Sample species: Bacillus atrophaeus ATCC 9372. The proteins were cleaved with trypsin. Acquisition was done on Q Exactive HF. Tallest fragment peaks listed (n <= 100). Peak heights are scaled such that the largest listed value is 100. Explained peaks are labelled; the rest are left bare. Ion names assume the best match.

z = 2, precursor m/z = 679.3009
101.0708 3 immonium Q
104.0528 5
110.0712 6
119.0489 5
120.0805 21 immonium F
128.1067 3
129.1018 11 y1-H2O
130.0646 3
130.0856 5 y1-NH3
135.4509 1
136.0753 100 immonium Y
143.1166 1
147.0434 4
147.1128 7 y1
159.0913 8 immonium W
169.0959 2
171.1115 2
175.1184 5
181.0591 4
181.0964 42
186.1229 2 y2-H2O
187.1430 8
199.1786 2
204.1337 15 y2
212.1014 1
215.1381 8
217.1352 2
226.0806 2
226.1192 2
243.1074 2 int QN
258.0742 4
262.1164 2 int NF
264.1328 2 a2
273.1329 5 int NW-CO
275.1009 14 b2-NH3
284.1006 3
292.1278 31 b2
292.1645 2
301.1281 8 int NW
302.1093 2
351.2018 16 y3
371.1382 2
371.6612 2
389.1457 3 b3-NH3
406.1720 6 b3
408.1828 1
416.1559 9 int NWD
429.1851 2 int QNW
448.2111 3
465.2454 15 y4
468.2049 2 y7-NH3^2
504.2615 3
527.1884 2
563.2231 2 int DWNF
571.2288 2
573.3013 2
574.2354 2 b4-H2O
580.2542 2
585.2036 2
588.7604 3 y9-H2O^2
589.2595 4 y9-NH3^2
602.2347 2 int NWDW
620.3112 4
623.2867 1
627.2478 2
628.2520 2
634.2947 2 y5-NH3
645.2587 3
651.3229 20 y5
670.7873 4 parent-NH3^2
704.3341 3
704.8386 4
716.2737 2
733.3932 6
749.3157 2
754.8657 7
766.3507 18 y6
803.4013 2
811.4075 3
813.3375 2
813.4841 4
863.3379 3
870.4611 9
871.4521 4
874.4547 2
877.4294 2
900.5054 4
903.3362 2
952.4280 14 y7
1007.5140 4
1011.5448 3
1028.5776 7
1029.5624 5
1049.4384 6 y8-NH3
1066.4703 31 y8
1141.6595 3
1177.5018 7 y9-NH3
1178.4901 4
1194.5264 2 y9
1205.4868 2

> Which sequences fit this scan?
  YQNWDWNFGK 99%